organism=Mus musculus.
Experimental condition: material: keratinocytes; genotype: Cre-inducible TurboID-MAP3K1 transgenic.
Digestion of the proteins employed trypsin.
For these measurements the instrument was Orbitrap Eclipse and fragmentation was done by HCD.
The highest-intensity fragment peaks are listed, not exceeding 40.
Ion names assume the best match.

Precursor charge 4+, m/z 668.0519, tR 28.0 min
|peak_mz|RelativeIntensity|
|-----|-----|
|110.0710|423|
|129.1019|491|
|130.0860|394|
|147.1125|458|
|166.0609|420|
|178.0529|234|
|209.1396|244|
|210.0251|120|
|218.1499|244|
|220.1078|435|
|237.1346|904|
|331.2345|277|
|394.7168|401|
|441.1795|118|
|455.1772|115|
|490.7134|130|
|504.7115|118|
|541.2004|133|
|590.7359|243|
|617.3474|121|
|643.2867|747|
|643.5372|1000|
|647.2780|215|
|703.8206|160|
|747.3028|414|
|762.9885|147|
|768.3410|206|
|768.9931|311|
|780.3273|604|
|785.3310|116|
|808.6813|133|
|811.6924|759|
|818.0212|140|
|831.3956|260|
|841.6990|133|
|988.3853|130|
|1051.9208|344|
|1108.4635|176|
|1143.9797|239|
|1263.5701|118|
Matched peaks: y(1) +K = 147.1125, y(2) +A = 218.1499, y(3) +L = 331.2345, y(7)^2 = 394.7168, y(11) = 1263.5701, y(15)^2 = 831.3956, y(19)^3 = 768.9931, y(20)^3 +K = 811.6924, y(21)^4 +H = 643.2867, b(2) +VH = 237.1346, b(7)^2 = 504.7115, b(9)^2 +GD = 590.7359, b(10)^2 +L = 647.2780, b(11)^2 +L = 703.8206, b(12)^2 +E = 768.3410, b(19)^3 = 780.3273, b(20)^3 +L = 818.0212, b(21)^3 +A = 841.6990, y(1)-18 = 129.1019, y(1)-17 = 130.0860, y(19)-18^2 = 1143.9797, a(2) = 209.1396, Imm-H = 110.0710, y(21)^4 iso1 = 643.5372
Potential peptides: {"VHKEC(+57.02)C(+57.02)H(+57.02)GDLLEC(+57.02)ADDRADLAK": "35%", "VHKE(+57.02)C(+57.02)C(+57.02)HGDLLEC(+57.02)ADDRADLAK": "25%", "VHK(+57.02)EC(+57.02)C(+57.02)HGDLLEC(+57.02)ADDRADLAK": "10%", "VHKEC(+57.02)C(+57.02)HGD(+57.02)LLEC(+57.02)ADDRADLAK": "10%"}
Positional isomers that this scan does not fully resolve.